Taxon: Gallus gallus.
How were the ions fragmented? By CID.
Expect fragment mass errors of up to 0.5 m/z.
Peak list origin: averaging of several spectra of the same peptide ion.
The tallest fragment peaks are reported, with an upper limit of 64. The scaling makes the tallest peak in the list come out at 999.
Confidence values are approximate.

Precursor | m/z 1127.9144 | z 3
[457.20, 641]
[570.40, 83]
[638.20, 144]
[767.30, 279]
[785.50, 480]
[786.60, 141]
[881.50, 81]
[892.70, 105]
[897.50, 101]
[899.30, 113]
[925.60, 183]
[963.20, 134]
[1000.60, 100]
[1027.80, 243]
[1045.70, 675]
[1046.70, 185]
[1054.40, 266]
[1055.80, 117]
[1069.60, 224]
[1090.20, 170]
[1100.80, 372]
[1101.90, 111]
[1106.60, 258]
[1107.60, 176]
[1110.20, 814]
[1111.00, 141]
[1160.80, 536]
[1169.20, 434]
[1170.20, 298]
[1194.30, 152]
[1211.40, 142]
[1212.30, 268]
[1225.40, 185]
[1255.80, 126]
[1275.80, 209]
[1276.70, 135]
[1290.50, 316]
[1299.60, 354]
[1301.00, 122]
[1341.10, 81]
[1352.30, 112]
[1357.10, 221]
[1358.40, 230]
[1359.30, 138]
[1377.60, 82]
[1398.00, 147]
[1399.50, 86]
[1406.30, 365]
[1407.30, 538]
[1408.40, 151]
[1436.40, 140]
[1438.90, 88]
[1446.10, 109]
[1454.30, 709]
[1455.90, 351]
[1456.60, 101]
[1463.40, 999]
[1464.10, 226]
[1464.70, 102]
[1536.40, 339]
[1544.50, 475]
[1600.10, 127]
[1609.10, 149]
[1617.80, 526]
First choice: ETNGQIKDLLVSSSIDFGTTMVFINTIYFK - good, 90%
Mods: none; Chemical formula: C154H241N35O48S; Calculated monoisotopic mass: 3380.7214 Da; Share of listed intensity explained: 37%; Bonds covered: 6 of 29; Protein's organism: Gallus gallus; Order not shown by the fragments: E1-I15, D16-T20, M21-V22, F23-I24, N25-T26, Y28-K30
Peak annotations: 1463.40 [b27^2+], 1454.30 [b27-H2O^2+], 1045.70 [y8], 457.20 [y3], 785.50 [y6], 1169.20 [b22^2+], 1299.60 [b24^2+], 1290.50 [b24-H2O^2+], 1054.40 [b20^2+], 1275.80 [y10], 1046.70 [y8 13C], 1398.00 [b26-H2O^2+], 786.60 [y6 13C], 1276.70 [y10 13C], 899.30 [y15^2+], 570.40 [y4], 881.50 [y7-NH3]